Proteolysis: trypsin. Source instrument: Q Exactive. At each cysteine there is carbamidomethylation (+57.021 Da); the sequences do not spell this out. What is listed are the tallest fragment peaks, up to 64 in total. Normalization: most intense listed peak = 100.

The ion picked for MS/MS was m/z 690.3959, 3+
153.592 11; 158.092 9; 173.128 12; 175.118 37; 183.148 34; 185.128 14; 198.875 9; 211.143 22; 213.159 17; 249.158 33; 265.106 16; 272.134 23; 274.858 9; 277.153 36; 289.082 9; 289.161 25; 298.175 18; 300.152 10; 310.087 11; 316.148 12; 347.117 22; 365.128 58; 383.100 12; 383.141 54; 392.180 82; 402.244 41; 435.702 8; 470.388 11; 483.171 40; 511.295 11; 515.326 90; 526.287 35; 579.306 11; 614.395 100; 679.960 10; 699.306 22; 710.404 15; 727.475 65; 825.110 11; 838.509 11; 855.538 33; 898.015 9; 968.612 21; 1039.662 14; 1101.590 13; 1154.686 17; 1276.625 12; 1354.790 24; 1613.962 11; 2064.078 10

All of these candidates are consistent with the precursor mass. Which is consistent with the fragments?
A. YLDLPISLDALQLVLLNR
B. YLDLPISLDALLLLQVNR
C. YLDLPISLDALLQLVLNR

Answer: A
Counting the matched b and y ions gives 14 for A, 10 for B and 12 for C.

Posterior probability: 90%
Labelled peaks:
175.12	y1
289.16	y2
402.24	y3
515.33	y4
614.40	y5
727.48	y6
855.54	y7
968.61	y8
1039.66	y9
1154.69	y10
1354.79	y12
277.15	b2
392.18	b3
1101.59	b10
158.09	y1-NH3
272.13	y2-NH3
838.51	y7-NH3
249.16	a2
183.15	int. LP-CO
185.13	int. AL
211.14	int. LP
213.16	int. LV
298.18	int. PIS
300.15	int. LDA
316.15	int. SLD
526.29	int. PISLD